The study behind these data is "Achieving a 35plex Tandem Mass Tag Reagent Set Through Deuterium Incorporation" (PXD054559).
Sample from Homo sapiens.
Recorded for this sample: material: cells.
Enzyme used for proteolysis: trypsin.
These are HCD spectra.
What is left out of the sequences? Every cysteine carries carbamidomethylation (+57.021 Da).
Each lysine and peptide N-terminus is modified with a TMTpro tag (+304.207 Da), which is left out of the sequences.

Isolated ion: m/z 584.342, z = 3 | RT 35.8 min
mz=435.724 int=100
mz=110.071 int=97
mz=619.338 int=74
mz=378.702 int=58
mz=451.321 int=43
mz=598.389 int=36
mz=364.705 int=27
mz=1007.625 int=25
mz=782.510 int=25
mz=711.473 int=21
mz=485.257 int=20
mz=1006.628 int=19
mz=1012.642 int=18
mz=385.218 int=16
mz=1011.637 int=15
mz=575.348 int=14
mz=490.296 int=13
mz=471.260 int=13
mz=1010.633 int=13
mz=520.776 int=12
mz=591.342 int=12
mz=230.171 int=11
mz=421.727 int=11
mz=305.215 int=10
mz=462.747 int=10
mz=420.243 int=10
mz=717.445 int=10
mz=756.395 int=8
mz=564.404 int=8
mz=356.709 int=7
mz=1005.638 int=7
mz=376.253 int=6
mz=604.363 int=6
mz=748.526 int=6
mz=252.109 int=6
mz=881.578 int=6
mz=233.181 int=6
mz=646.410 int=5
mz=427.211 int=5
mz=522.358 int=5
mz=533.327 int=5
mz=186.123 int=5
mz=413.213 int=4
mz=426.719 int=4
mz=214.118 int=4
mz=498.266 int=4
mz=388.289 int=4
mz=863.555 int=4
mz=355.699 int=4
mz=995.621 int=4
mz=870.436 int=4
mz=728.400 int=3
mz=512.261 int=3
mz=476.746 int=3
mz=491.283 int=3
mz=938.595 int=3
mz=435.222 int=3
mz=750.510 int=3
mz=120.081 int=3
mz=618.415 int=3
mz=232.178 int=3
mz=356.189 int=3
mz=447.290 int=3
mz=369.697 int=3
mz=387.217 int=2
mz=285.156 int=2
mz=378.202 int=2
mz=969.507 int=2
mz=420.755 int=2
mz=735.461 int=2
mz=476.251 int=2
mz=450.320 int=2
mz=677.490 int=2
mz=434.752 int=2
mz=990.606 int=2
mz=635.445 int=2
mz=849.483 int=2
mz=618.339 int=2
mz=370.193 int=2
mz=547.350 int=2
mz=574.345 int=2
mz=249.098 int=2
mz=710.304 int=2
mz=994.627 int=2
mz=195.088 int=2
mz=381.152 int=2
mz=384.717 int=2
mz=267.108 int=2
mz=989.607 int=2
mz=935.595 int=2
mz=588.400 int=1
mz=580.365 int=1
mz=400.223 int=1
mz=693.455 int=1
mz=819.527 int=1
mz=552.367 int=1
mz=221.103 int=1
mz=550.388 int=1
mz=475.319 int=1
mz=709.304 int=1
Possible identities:
#1 ANEHNVALFK (prob. 99%)
Modified residues: only the fixed ones
Elemental formula: C67[13C]14H129N17[15N]4O21
Calculated mass: 1750.0023 Da
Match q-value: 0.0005
From protein: Importin-5 (IPO5, O00410)
Organism: Homo sapiens
Precursor neutral mass: 1750.004 Da
Annotated peaks: 110.071 is immonium H | 120.081 is immonium F | 186.123 is internal NV-CO | 214.118 is internal NV | 249.098 is internal EH-H2O | 252.109 is internal HN | 267.108 is internal EH | 285.156 is internal NVA | 305.215 is whole tag | 369.697 is b4-H2O++ | 370.193 is b4-NH3++ | 376.253 is b1+ | 378.702 is b4++ | 381.152 is internal NEH | 426.719 is b5-H2O++ | 427.211 is b5-NH3++ | 435.724 is b5++ | 451.321 is y1+ | 476.251 is b6-H2O++ | 476.746 is b6-NH3++ | 485.257 is b6++ | 490.296 is b2+ | 512.261 is b7-NH3++ | 520.776 is b7++ | 591.342 is a3+ | 598.389 is y2+ | 619.338 is b3+ | 711.473 is y3+ | 728.400 is a4+ | 756.395 is b4+ | 782.510 is y4+ | 870.436 is b5+ | 881.578 is y5+ | 969.507 is b6+ | 995.621 is y6+